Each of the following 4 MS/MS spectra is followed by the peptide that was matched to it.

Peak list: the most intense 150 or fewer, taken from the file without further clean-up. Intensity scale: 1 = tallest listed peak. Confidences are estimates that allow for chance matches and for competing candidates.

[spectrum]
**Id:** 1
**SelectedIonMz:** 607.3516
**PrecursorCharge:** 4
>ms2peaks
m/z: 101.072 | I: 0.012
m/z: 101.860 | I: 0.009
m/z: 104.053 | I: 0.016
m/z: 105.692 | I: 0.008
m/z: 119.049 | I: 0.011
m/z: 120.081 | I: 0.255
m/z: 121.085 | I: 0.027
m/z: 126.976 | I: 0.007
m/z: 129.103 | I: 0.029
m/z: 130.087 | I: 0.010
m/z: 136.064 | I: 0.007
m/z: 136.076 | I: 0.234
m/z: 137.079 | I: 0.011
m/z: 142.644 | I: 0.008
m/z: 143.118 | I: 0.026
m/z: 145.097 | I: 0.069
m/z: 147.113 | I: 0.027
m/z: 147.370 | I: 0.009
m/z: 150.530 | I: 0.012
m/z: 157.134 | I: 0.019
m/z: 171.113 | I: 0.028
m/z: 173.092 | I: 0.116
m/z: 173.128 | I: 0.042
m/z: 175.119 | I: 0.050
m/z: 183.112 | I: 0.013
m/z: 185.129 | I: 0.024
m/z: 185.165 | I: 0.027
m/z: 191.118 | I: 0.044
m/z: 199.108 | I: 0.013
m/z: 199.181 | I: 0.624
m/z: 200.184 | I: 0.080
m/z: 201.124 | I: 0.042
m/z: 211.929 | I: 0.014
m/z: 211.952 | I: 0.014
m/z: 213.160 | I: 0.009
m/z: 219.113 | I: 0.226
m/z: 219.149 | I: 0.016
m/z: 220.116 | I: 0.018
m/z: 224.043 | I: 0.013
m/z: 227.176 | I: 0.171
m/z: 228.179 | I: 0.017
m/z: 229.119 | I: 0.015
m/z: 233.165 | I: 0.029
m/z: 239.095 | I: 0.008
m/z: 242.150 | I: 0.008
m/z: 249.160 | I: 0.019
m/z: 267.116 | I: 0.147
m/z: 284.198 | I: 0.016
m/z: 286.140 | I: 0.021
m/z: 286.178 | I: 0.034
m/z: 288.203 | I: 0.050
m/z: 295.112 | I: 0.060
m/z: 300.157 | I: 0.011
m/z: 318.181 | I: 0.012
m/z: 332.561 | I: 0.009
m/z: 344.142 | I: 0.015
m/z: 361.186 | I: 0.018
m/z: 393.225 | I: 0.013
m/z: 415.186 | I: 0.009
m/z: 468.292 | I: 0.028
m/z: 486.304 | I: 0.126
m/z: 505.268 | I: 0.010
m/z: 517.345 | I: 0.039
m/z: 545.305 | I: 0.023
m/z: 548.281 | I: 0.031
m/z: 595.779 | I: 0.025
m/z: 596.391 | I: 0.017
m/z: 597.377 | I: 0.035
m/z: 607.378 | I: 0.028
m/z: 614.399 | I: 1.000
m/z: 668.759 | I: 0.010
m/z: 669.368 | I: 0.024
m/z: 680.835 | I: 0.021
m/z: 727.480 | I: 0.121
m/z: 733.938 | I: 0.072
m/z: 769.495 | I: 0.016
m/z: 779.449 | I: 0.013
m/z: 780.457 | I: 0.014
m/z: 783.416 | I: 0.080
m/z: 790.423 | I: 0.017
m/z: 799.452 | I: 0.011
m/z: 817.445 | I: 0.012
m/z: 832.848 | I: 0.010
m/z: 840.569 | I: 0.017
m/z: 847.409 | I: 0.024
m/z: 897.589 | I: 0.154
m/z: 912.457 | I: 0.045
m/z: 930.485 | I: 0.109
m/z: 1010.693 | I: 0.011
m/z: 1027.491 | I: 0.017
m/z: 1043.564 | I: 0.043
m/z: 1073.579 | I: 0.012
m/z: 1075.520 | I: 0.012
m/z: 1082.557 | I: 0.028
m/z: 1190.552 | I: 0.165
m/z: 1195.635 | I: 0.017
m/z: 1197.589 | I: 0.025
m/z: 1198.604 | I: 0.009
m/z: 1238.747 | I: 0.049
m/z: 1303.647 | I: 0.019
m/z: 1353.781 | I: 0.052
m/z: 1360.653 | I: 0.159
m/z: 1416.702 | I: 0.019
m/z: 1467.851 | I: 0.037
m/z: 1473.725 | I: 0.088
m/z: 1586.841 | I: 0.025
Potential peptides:
  IIYDLRPMALDDLGLIPTLRK (90%)
Assignments:
mz,ion
147.113,y1
517.345,y4
614.399,y5
727.480,y6
840.569,y7
897.589,y8
227.176,b2
505.268,b4
1073.579,b9
1416.702,b12
1586.841,b14
129.103,y1-H2O
130.087,y1-NH3
596.391,y5-H2O
597.377,y5-NH3
199.181,a2
143.118,internal LG-CO
157.134,internal AL-CO
171.113,internal LG
185.129,internal AL
199.108,internal PT
201.124,internal DL-CO
229.119,internal DL
284.198,internal LGL
286.140,internal DLG
300.157,internal ALD
468.292,internal PTLR
548.281,internal YDLR
104.053,M immonium
136.076,Y immonium
137.079,Y immonium isotope
200.184,a2 isotope
228.179,b2 isotope

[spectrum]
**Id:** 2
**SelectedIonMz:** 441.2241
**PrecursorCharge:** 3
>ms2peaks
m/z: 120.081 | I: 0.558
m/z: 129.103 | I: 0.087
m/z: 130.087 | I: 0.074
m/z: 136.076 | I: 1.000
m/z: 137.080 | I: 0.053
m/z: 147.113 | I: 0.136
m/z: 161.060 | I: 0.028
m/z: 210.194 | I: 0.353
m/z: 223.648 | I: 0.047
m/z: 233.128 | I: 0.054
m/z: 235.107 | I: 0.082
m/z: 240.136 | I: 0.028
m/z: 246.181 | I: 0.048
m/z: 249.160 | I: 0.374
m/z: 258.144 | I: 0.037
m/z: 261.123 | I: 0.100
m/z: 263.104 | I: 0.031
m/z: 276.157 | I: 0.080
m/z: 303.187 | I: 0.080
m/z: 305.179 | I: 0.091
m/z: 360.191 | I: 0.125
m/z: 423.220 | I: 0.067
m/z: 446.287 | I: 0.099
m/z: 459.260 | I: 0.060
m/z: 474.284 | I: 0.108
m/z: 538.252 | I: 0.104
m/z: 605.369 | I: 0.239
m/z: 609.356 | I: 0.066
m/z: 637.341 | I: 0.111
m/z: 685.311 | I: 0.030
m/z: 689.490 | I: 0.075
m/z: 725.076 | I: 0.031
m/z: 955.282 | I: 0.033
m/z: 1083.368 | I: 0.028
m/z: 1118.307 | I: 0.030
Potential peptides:
  LRGFYFDFEK (99%)
Assignments:
mz,ion
147.113,y1
276.157,y2
423.220,y3
538.252,y4
685.311,y5
474.284,b4
637.341,b5
129.103,y1-H2O
130.087,y1-NH3
258.144,y2-H2O
446.287,a4
609.356,a5
235.107,internal FD-CO
263.104,internal FD
120.081,F immonium
136.076,Y immonium
137.080,Y immonium isotope

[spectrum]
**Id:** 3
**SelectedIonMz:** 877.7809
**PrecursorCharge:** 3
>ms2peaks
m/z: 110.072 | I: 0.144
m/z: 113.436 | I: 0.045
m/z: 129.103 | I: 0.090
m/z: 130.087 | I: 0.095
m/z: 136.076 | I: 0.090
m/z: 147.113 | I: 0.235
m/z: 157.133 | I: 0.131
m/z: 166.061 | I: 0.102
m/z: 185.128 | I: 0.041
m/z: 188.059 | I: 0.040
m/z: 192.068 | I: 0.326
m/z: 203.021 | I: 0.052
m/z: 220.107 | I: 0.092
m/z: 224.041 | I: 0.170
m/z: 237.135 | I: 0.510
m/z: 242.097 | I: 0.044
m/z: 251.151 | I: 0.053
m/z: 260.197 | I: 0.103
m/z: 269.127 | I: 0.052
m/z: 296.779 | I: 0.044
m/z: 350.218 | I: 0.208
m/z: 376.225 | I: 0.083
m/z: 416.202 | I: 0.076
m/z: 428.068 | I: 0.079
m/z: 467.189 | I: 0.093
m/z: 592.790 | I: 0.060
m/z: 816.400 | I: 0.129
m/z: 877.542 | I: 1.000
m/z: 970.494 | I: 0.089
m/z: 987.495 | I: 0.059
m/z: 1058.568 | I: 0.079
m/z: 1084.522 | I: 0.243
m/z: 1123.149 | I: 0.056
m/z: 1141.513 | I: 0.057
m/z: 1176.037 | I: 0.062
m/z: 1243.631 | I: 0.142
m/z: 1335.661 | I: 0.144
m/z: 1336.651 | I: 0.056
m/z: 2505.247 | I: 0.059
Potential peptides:
  VHIHAEEPGNVLNYAQHYGELIK (90%)
Assignments:
mz,ion
147.113,y1
260.197,y2
1058.568,y9
1335.661,y11
237.135,b2
350.218,b3
816.400,b7
1084.522,b10
129.103,y1-H2O
130.087,y1-NH3
970.494,y8-NH3
251.151,internal HI
269.127,internal PGN
467.189,internal HAEE
110.072,H immonium
136.076,Y immonium

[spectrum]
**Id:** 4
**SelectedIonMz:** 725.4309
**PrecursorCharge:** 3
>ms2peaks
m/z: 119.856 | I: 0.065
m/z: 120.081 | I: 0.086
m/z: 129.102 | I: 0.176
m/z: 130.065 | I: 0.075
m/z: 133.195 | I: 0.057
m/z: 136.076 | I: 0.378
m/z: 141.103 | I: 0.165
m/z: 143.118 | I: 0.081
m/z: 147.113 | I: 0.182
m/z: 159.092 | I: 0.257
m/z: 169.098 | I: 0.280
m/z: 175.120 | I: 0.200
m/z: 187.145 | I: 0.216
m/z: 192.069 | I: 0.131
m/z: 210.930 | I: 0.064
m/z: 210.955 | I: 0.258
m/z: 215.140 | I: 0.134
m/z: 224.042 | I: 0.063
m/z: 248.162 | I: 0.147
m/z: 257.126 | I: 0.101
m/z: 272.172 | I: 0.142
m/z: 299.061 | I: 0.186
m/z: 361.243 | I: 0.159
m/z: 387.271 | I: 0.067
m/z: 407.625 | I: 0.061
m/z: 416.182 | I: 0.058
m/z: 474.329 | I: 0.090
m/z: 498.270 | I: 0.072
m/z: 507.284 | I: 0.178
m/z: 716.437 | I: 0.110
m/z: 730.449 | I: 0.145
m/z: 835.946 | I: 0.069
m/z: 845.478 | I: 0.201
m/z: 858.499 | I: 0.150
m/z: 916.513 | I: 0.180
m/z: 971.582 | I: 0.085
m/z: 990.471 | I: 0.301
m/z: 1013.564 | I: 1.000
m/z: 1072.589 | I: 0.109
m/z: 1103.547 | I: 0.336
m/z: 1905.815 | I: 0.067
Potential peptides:
  KPVIISTYSTLLQQQILTK (90%)
Assignments:
mz,ion
147.113,y1
248.162,y2
361.243,y3
474.329,y4
730.449,y6
858.499,y7
971.582,y8
129.102,y1-H2O
916.513,y16-H2O++
1072.589,b10-H2O
498.270,internal LQQQ
136.076,Y immonium

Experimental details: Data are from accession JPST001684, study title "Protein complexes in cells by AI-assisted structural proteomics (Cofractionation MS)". Species sampled: Bacillus subtilis subsp. subtilis str. 168. Digest: trypsin. Acquired on Q Exactive.